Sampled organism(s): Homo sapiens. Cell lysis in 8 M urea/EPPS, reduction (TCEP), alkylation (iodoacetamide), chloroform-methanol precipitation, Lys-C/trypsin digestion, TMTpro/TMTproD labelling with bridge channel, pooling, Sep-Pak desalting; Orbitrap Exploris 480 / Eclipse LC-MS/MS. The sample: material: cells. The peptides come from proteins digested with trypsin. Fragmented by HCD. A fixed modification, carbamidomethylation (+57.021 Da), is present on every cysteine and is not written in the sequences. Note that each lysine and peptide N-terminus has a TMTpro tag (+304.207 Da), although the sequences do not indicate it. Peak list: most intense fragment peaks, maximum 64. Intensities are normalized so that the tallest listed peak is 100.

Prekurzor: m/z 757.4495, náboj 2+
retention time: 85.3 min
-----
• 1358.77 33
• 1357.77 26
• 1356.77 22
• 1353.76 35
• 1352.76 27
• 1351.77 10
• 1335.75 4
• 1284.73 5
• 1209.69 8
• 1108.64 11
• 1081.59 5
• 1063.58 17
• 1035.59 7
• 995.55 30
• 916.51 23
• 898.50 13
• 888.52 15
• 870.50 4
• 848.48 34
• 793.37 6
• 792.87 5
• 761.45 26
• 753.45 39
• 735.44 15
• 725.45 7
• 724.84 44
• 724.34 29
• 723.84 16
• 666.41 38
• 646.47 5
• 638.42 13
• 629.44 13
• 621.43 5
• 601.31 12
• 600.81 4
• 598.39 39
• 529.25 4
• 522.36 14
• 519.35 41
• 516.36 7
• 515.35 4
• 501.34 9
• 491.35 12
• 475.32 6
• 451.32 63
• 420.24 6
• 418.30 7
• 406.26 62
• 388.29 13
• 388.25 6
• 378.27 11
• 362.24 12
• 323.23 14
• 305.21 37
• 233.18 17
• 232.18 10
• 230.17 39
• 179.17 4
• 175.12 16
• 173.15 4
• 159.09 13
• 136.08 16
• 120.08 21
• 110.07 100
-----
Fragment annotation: y1 at 451.32; y2 at 598.39; y3 at 761.45; y4 at 848.48; y5 at 995.55; y6 at 1108.64; b1 at 406.26; b2 at 519.35; b3 at 666.41; b4 at 753.45; b5 at 916.51; b6 at 1063.58; b2-H2O at 501.34; b4-H2O at 735.44; b5-H2O at 898.50; a1 at 378.27; a2 at 491.35; a3 at 638.42; a5 at 888.52; a6 at 1035.59; imm. F at 120.08; imm. Y at 136.08; tag ion at 305.21
Peptide candidates:
  TIFSYFK - 99%
Modified residues: only the fixed ones; Elemental formula: C62[13C]14H114N10[15N]4O17; Protein: Probable ATP-dependent RNA helicase DDX41 (DDX41, Q9UJV9); Measured neutral mass: 1512.884 Da; Residues whose order the peaks leave open: none